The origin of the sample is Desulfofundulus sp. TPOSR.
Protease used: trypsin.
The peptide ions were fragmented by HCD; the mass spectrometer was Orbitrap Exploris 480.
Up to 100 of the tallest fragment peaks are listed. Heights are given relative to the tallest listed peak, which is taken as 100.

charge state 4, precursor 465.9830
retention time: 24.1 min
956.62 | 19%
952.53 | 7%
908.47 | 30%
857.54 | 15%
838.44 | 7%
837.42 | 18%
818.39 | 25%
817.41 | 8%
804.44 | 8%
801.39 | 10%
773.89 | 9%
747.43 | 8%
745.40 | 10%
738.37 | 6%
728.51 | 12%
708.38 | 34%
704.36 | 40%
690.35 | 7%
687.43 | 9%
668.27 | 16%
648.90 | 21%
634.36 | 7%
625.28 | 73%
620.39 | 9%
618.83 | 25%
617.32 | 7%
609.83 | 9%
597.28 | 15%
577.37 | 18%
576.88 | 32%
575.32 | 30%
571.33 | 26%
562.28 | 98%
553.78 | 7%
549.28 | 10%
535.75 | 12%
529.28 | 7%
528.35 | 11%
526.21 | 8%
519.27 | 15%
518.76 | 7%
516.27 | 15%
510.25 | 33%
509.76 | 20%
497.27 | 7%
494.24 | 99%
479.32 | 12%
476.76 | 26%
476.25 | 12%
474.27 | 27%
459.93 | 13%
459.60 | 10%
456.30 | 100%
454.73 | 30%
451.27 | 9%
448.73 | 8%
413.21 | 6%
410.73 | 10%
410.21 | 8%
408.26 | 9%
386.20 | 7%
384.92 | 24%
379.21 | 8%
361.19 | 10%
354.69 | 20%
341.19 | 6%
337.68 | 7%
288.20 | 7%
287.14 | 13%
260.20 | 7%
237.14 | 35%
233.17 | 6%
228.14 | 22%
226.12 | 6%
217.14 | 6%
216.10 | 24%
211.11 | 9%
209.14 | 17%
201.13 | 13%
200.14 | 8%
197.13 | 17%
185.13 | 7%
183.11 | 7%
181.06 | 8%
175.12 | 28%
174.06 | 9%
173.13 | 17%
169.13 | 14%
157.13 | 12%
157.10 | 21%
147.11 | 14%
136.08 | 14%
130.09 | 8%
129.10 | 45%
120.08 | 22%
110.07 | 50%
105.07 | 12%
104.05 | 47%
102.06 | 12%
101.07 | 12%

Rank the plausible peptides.
HVAADMLSQAEHDPLAR - 0.99

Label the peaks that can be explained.
y(1): 175.12
y(4): 456.30
y(5): 571.33
y(6): 708.38
y(6)^2: 354.69
y(7): 837.42
y(8): 908.47
y(8)^2: 454.73
y(9)^2: 518.76
y(10)^2: 562.28
y(11)^2: 618.83
b(2): 237.14
b(4): 379.21
b(5): 494.24
b(6): 625.28
b(7): 738.37
b(8)^2: 413.21
y(7)-18^2: 410.21
y(9)-18^2: 509.76
y(9)-17^2: 510.25
y(10)-17^2: 553.78
y(11)-18^2: 609.83
a(2): 209.14
a(6): 597.28
internal LA-28: 157.13
internal LS-28: 173.13
internal LS-18: 183.11
internal LA: 185.13
internal LS: 201.13
internal SQ: 216.10
internal SQA: 287.14
immonium Q: 101.07
immonium E: 102.06
immonium M: 104.05
immonium H: 110.07

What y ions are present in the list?
y1, y4, y5, y6, y7, y8, y9, y10 and y11.

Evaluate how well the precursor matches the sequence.
Since the calculated m/z is 465.9810, the error works out to +4.3 ppm.

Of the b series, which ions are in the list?
b2, b4, b5, b6, b7 and b8.

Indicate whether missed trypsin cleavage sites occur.
No.